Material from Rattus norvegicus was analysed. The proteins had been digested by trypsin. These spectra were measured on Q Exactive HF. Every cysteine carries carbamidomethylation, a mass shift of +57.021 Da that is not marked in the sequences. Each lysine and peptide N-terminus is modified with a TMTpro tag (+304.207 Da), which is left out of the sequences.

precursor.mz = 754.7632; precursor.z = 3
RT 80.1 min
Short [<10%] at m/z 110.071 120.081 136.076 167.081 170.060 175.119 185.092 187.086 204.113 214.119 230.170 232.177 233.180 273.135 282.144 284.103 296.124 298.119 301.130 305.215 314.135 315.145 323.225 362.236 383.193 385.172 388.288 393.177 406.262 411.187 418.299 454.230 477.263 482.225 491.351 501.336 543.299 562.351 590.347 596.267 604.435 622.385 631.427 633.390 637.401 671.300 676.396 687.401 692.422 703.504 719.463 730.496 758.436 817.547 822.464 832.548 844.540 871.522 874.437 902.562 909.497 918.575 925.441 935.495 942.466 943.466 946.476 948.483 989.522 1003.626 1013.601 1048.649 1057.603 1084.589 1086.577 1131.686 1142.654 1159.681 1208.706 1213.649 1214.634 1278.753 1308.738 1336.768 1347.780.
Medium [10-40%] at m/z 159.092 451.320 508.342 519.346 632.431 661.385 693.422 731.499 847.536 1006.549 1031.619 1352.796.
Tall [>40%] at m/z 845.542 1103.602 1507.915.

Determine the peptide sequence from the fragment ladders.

The precursor ion at m/z 754.7632 carries charge 3+, so its neutral mass is 2261.268 Da.

y-ion ladder, read starting at the C-terminus, from H2O plus a proton (19.018):
y1 451.320: +432.302 = K(+304.21)
y2 508.342: +57.022 = G
y3 622.385: +114.043 = N
y4 693.422: +71.037 = A
y5 822.464: +129.042 = E
y6 909.497: +87.033 = S
y7 1006.549: +97.052 = P
y8 1103.602: +97.053 = P
From: last y ion; to: whole peptide (MH+); difference: 1158.67 = residues left unassigned

Stepping through the b ions from the N-terminus, beginning from a proton (1.007):
b1 406.262: +405.255 = T with the terminal +304.21
b2 519.346: +113.084 = L/I
b3 632.431: +113.085 = L/I
b4 731.499: +99.068 = V
b5 845.542: +114.043 = N
b6 1031.619: +186.077 = W
b7 1159.681: +128.062 = Q

The matched peptide is TIIVNWQPPSEANGK, calculated mass 2261.267 Da. The masses do not tell L from I, so that choice is not read from the ladders.

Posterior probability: 99%
Annotation: 451.320 = y1, 508.342 = y2, 622.385 = y3, 693.422 = y4, 822.464 = y5, 909.497 = y6, 1006.549 = y7, 1103.602 = y8, 406.262 = b1, 519.346 = b2, 632.431 = b3, 731.499 = b4, 845.542 = b5, 1031.619 = b6, 1159.681 = b7, 676.396 = y4-NH3, 989.522 = y7-NH3, 1086.577 = y8-NH3, 543.299 = y8-H2O^2, 1213.649 = y9-H2O, 1214.634 = y9-NH3, 501.336 = b2-H2O, 1142.654 = b7-NH3, 1336.768 = b9-NH3, 491.351 = a2, 604.435 = a3, 703.504 = a4, 817.547 = a5, 1003.626 = a6, 1131.686 = a7, 167.081 = internal PS-H2O, 185.092 = internal PS, 214.119 = internal VN, 273.135 = internal NW-CO, 282.144 = internal PPS, 296.124 = internal PSE-H2O, 301.130 = internal NW, 314.135 = internal PSE, 315.145 = internal WQ, 385.172 = internal PSEA, 411.187 = internal PPSE, 482.225 = internal PPSEA, 596.267 = internal PPSEAN, 159.092 = Imm-W, 305.215 = tag ion
Further peaks fit a co-eluting peptide: GDLAPLWK (2+), giving 477.263 = b2, 590.347 = b3, 637.401 = y2, 661.385 = b4, 758.436 = b5, 847.536 = y4, 871.522 = b6, 918.575 = y5, 1057.603 = b7